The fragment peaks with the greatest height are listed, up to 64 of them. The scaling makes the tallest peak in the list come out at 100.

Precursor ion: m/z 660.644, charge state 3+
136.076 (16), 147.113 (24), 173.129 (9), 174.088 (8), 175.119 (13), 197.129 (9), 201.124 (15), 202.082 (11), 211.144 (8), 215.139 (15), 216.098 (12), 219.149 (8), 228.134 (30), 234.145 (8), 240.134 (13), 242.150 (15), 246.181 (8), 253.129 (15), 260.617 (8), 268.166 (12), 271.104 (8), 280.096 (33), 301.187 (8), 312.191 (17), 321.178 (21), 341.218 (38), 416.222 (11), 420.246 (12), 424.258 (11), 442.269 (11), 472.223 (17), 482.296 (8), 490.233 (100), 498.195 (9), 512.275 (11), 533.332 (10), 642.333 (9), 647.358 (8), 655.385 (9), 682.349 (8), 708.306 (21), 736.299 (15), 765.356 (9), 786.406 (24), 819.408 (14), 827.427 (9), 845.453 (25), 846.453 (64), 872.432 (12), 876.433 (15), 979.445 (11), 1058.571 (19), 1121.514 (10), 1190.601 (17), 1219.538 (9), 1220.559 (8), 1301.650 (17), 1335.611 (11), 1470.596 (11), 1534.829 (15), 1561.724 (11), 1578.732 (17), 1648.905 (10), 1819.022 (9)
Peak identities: 175.119 y1+ +R | 682.349 y6+ | 819.408 y7+ +H | 876.433 y8+ +G | 1121.514 y10+ +NM | 1335.611 y12+ +DV | 1578.732 y15+ +GSV | 202.082 b2+ +NS | 271.104 b3-H2O+ | 174.088 a2+
Leading candidate: NSSLGSVDVNMGHSSFVSR
Assignment confidence: high, 90%
Elemental formula: C81H130N26O30S
Calculated monoisotopic mass: 1978.9167 Da
Share of listed intensity explained: 12%
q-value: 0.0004
From protein: FHA domain-containing protein (NEMVEDRAFT_v1g118153, A7SH29)
Protein positions: 33-51
Protein's organism: Nematostella vectensis
Order not fixed by the main ion series: N1-S2, S3-L4, G5-V7, D8-V9, N10-M11, S14-S18

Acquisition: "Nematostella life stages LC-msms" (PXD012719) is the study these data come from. The biological source of the sample is Nematostella vectensis. Enzyme used for proteolysis: trypsin. MS instrument: Q Exactive. Multiply charged fragments may be listed at their singly charged m/z, since the data were charge-deconvoluted.